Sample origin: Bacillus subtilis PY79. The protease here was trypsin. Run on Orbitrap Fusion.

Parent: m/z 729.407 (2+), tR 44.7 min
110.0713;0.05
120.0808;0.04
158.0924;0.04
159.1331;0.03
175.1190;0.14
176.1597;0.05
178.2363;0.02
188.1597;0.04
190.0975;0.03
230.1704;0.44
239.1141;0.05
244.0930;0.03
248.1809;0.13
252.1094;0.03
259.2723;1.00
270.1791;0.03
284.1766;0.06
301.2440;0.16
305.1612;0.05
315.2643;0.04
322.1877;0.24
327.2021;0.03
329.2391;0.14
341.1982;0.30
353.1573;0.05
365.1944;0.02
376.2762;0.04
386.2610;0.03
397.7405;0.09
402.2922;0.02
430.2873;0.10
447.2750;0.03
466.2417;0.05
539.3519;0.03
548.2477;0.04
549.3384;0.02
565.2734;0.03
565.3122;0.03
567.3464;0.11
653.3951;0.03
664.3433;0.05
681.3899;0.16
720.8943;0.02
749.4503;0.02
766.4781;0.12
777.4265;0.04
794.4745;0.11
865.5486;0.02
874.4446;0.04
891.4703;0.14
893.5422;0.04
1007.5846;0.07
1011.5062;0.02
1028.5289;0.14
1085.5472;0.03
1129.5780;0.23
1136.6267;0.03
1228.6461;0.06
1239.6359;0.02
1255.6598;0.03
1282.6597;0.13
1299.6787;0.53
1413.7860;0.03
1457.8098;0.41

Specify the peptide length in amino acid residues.
10 residues.

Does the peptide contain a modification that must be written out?
Yes. The peptide carries the following: a TMT 6/10/11-plex tag on the N-terminus.

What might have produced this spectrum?
[+229.1629]-VTHNLVNEFR
Confidence: secure, 99%

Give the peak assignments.
cleaved tag 230.17, parent 1457.81, y2 322.19, y9 1129.58, a1 301.24, b4 681.39, y7 891.47, b1 329.24, y8 1028.53, y1 175.12, a5 766.48, b3 567.35, b5 794.47, b2 430.29, b5++ 397.74, b7 1007.58, imm(H) 110.07, int(THN) 353.16, y2-NH3 305.16, y5 664.34, int(THNL) 466.24, y6 777.43, b6 893.54, y1-NH3 158.09, y7-NH3 874.44, imm(F) 120.08, y4-NH3 548.25, b8 1136.63, a4 653.40, a3 539.35, int(NLV) 327.20, y4 565.27, b6++ 447.28, y8-NH3 1011.51, a2 402.29, parent-NH3++ 720.89, int(HNL) 365.19, a6 865.55, b3-H2O 549.34

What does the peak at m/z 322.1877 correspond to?
m/z 322.1877 represents y2, namely the last 2 residues (FR), charge 1+.

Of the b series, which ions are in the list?
b1, b2, b3, b4, b5, b6, b7 and b8.

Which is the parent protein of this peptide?
Transcriptional regulatory protein DegU (degU, P13800), residues 131 to 140.